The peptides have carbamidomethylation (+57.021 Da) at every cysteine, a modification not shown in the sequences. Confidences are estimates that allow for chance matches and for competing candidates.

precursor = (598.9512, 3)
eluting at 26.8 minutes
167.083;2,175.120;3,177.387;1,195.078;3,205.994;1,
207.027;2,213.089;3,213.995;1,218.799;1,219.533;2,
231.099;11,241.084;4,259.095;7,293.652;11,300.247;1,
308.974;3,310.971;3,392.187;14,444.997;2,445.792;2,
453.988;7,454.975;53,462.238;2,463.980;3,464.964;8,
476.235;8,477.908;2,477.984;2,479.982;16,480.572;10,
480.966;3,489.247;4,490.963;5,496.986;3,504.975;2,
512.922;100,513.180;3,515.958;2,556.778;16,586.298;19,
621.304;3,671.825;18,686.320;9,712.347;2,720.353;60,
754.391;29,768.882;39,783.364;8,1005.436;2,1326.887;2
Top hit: EEPPTESRDPAPGQER
Confidence: 99%
Modified residues: none; Elemental formula: C73H115N23O30; Precursor mass error: +7.7 ppm; Share of listed intensity explained: 66%; Backbone bonds with an ion: 9 of 15; Protein: X antigen family member 3 (XAGE3, Q8WTP9); Location: 37-52; Neutral mass: 1793.832 Da; Residues the ladder does not order: S7-D9, P10-A11, G13-E15
Annotation: 175.120 = y1; 213.089 = int(DP); 231.099 = a2; 241.084 = b2-18; 259.095 = b2; 293.652 = y5^2; 480.572 = y13^3; 489.247 = y4; 512.922 = y14^3; 556.778 = y10^2; 586.298 = y5; 621.304 = y11^2; 671.825 = y12^2; 686.320 = int(PTESRD); 720.353 = y13^2; 754.391 = y7; 768.882 = y14^2

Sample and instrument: Origin (species): Homo sapiens. Fragment ions were generated by HCD.